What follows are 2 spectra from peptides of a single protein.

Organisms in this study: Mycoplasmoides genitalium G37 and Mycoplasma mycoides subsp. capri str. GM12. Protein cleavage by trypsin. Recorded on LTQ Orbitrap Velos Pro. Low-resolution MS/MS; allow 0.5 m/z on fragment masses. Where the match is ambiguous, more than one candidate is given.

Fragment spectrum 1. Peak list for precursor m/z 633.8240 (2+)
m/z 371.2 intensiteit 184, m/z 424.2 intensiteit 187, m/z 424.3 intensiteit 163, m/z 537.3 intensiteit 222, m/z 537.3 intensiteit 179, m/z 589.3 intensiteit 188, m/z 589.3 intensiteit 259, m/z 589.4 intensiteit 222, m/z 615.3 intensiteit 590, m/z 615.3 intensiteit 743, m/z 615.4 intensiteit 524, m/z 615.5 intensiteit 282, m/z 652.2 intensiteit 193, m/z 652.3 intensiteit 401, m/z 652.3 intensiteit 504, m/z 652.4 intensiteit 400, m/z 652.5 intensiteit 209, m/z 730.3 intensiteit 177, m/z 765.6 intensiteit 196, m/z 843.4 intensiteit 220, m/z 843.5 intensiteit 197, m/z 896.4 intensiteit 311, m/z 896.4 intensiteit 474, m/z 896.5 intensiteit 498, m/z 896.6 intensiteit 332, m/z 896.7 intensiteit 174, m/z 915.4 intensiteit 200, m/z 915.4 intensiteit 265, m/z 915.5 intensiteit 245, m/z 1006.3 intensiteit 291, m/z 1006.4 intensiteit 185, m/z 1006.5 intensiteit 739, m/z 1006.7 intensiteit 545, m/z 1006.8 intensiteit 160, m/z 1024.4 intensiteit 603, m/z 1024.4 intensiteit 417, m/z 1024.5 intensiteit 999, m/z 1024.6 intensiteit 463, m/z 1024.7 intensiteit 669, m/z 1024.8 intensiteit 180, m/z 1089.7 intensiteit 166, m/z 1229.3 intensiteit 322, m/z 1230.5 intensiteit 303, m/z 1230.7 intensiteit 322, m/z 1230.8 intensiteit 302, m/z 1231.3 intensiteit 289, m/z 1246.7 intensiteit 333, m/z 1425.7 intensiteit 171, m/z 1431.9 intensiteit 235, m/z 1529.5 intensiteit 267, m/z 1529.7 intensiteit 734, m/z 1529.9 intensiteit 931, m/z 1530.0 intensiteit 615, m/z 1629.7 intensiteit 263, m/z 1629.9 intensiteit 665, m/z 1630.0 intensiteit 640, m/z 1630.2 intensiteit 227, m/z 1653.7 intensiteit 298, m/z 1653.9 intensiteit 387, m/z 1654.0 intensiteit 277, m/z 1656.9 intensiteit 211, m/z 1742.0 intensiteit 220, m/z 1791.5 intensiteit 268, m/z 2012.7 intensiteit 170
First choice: LEQMLDLYNK (very strong)
Labelled peaks:
m/z 371.2 intensiteit 184 "b3", m/z 424.2 intensiteit 187 "y3", m/z 424.3 intensiteit 163 "unassigned", m/z 537.3 intensiteit 222 "y4", m/z 537.3 intensiteit 179 "unassigned", m/z 589.3 intensiteit 188 "unassigned", m/z 589.3 intensiteit 259 "unassigned", m/z 589.4 intensiteit 222 "unassigned", m/z 615.3 intensiteit 590 "unassigned", m/z 615.3 intensiteit 743 "b5", m/z 615.4 intensiteit 524 "unassigned", m/z 615.5 intensiteit 282 "unassigned", m/z 652.2 intensiteit 193 "unassigned", m/z 652.3 intensiteit 401 "unassigned", m/z 652.3 intensiteit 504 "y5", m/z 652.4 intensiteit 400 "unassigned", m/z 652.5 intensiteit 209 "unassigned", m/z 730.3 intensiteit 177 "b6", m/z 765.6 intensiteit 196 "y6", m/z 843.4 intensiteit 220 "b7", m/z 843.5 intensiteit 197 "unassigned", m/z 896.4 intensiteit 311 "unassigned", m/z 896.4 intensiteit 474 "unassigned", m/z 896.5 intensiteit 498 "y7", m/z 896.6 intensiteit 332 "unassigned", m/z 896.7 intensiteit 174 "unassigned", m/z 915.4 intensiteit 200 "unassigned", m/z 915.4 intensiteit 265 "unassigned", m/z 915.5 intensiteit 245 "unassigned", m/z 1006.3 intensiteit 291 "unassigned", m/z 1006.4 intensiteit 185 "unassigned", m/z 1006.5 intensiteit 739 "b8", m/z 1006.7 intensiteit 545 "unassigned", m/z 1006.8 intensiteit 160 "unassigned", m/z 1024.4 intensiteit 603 "unassigned", m/z 1024.4 intensiteit 417 "unassigned", m/z 1024.5 intensiteit 999 "y8", m/z 1024.6 intensiteit 463 "unassigned", m/z 1024.7 intensiteit 669 "unassigned", m/z 1024.8 intensiteit 180 "unassigned", m/z 1089.7 intensiteit 166 "unassigned", m/z 1229.3 intensiteit 322 "unassigned", m/z 1230.5 intensiteit 303 "unassigned", m/z 1230.7 intensiteit 322 "unassigned", m/z 1230.8 intensiteit 302 "unassigned", m/z 1231.3 intensiteit 289 "unassigned", m/z 1246.7 intensiteit 333 "unassigned", m/z 1425.7 intensiteit 171 "unassigned", m/z 1431.9 intensiteit 235 "unassigned", m/z 1529.5 intensiteit 267 "unassigned", m/z 1529.7 intensiteit 734 "unassigned", m/z 1529.9 intensiteit 931 "unassigned", m/z 1530.0 intensiteit 615 "unassigned", m/z 1629.7 intensiteit 263 "unassigned", m/z 1629.9 intensiteit 665 "unassigned", m/z 1630.0 intensiteit 640 "unassigned", m/z 1630.2 intensiteit 227 "unassigned", m/z 1653.7 intensiteit 298 "unassigned", m/z 1653.9 intensiteit 387 "unassigned", m/z 1654.0 intensiteit 277 "unassigned", m/z 1656.9 intensiteit 211 "unassigned", m/z 1742.0 intensiteit 220 "unassigned", m/z 1791.5 intensiteit 268 "unassigned", m/z 2012.7 intensiteit 170 "unassigned"

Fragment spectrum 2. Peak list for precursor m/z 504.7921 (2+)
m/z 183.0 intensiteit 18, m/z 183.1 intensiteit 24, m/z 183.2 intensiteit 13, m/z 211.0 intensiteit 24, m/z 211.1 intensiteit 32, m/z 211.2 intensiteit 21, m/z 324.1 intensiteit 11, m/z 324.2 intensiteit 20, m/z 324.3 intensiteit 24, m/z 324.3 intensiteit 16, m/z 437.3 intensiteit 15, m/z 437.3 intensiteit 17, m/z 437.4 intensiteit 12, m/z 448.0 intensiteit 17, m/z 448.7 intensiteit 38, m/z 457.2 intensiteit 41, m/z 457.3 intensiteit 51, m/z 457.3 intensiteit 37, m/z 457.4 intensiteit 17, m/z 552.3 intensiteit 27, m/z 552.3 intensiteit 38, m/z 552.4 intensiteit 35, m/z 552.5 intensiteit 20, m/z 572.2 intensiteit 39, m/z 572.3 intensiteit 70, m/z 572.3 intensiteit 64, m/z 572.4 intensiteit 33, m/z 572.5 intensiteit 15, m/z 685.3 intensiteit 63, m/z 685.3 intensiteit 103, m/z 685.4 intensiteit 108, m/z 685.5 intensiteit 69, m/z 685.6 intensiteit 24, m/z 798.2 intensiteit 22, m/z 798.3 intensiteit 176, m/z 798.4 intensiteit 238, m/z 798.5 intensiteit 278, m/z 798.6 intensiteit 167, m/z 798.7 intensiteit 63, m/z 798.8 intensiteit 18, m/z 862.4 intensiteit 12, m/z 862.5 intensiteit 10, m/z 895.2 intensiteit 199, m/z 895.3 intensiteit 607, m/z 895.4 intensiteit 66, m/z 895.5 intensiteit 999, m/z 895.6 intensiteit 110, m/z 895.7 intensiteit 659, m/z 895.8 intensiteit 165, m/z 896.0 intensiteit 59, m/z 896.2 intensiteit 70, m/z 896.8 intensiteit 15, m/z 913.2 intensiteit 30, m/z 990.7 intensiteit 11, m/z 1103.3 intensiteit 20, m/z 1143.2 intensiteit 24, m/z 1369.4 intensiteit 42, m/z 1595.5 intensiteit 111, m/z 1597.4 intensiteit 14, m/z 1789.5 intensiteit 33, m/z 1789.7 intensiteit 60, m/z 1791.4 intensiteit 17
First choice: LPLIDYFK (very strong)
Labelled peaks:
m/z 183.0 intensiteit 18 "unassigned", m/z 183.1 intensiteit 24 "a2", m/z 183.2 intensiteit 13 "unassigned", m/z 211.0 intensiteit 24 "unassigned", m/z 211.1 intensiteit 32 "b2", m/z 211.2 intensiteit 21 "unassigned", m/z 324.1 intensiteit 11 "unassigned", m/z 324.2 intensiteit 20 "unassigned", m/z 324.3 intensiteit 24 "b3", m/z 324.3 intensiteit 16 "unassigned", m/z 437.3 intensiteit 15 "unassigned", m/z 437.3 intensiteit 17 "b4", m/z 437.4 intensiteit 12 "unassigned", m/z 448.0 intensiteit 17 "unassigned", m/z 448.7 intensiteit 38 "unassigned", m/z 457.2 intensiteit 41 "unassigned", m/z 457.3 intensiteit 51 "y3", m/z 457.3 intensiteit 37 "unassigned", m/z 457.4 intensiteit 17 "unassigned", m/z 552.3 intensiteit 27 "unassigned", m/z 552.3 intensiteit 38 "b5", m/z 552.4 intensiteit 35 "unassigned", m/z 552.5 intensiteit 20 "unassigned", m/z 572.2 intensiteit 39 "unassigned", m/z 572.3 intensiteit 70 "y4", m/z 572.3 intensiteit 64 "unassigned", m/z 572.4 intensiteit 33 "unassigned", m/z 572.5 intensiteit 15 "unassigned", m/z 685.3 intensiteit 63 "unassigned", m/z 685.3 intensiteit 103 "unassigned", m/z 685.4 intensiteit 108 "y5", m/z 685.5 intensiteit 69 "unassigned", m/z 685.6 intensiteit 24 "unassigned", m/z 798.2 intensiteit 22 "unassigned", m/z 798.3 intensiteit 176 "unassigned", m/z 798.4 intensiteit 238 "unassigned", m/z 798.5 intensiteit 278 "y6", m/z 798.6 intensiteit 167 "unassigned", m/z 798.7 intensiteit 63 "unassigned", m/z 798.8 intensiteit 18 "unassigned", m/z 862.4 intensiteit 12 "b7", m/z 862.5 intensiteit 10 "unassigned", m/z 895.2 intensiteit 199 "unassigned", m/z 895.3 intensiteit 607 "unassigned", m/z 895.4 intensiteit 66 "unassigned", m/z 895.5 intensiteit 999 "y7", m/z 895.6 intensiteit 110 "unassigned", m/z 895.7 intensiteit 659 "unassigned", m/z 895.8 intensiteit 165 "unassigned", m/z 896.0 intensiteit 59 "unassigned", m/z 896.2 intensiteit 70 "unassigned", m/z 896.8 intensiteit 15 "unassigned", m/z 913.2 intensiteit 30 "unassigned", m/z 990.7 intensiteit 11 "unassigned", m/z 1103.3 intensiteit 20 "unassigned", m/z 1143.2 intensiteit 24 "unassigned", m/z 1369.4 intensiteit 42 "unassigned", m/z 1595.5 intensiteit 111 "unassigned", m/z 1597.4 intensiteit 14 "unassigned", m/z 1789.5 intensiteit 33 "unassigned", m/z 1789.7 intensiteit 60 "unassigned", m/z 1791.4 intensiteit 17 "unassigned"

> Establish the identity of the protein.
Adenylate kinase (adk, Q6MSP5, Mycoplasma mycoides).

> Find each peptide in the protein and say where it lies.
LEQMLDLYNK (94-103), LPLIDYFK (178-185).

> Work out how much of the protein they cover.
The peptides cover 18 of the 213 residues, i.e. 8%.